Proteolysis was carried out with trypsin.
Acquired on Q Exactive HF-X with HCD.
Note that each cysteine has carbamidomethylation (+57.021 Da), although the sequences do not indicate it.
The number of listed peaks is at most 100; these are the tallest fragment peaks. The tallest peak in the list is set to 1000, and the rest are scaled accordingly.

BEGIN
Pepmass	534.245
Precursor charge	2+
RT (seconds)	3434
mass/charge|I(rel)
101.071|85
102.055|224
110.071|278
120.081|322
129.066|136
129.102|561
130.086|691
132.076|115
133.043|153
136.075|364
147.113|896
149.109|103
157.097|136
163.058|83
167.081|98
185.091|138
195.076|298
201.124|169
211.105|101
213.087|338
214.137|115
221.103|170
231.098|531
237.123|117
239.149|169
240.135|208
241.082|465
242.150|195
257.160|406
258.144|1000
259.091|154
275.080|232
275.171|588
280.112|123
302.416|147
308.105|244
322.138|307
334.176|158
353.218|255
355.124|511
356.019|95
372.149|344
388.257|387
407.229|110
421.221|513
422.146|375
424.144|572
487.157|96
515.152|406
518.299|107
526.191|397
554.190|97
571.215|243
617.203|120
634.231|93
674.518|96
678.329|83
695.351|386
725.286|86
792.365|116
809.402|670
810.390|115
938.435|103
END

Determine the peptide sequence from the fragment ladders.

A neutral mass of 1066.475 Da follows from the precursor at m/z 534.245 with charge 2+.

y fragments, read from the C-terminus, starting with one water and one proton (19.018):
y1 147.113: +128.095 = K
y2 275.171: +128.058 = Q
y3 388.257: +113.086 = L/I
y5 695.351: +307.094 = a gap (could be C(+57.02) + F, in either order)
y6 809.402: +114.051 = N
y7 938.435: +129.033 = E
Taking the last y ion from MH+ leaves 129.05 = E

Partial sequence: EEN[307.094]LQK. L = Leu or Ile.

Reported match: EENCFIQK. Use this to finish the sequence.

Gap 307.094 -> C[+57.0215]F (307.099)
The peptide's calculated mass is 1066.475 Da.

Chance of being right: 99%
Fragment annotation:
147.113	y1 +K
275.171	y2 +Q
388.257	y3 +I
695.351	y5 +CF
809.402	y6 +N
938.435	y7 +E
259.091	b2 +EE
129.102	y1-H2O
130.086	y1-NH3
257.160	y2-H2O
258.144	y2-NH3
518.299	y4-NH3
678.329	y5-NH3
792.365	y6-NH3
241.082	b2-H2O
355.124	b3-H2O
515.152	b4-H2O
102.055	a1
231.098	a2
242.150	int. IQ
275.080	int. NC
280.112	int. CF-CO
308.105	int. CF
422.146	int. NCF
101.071	Q immonium
120.081	F immonium
133.043	C(cam) immonium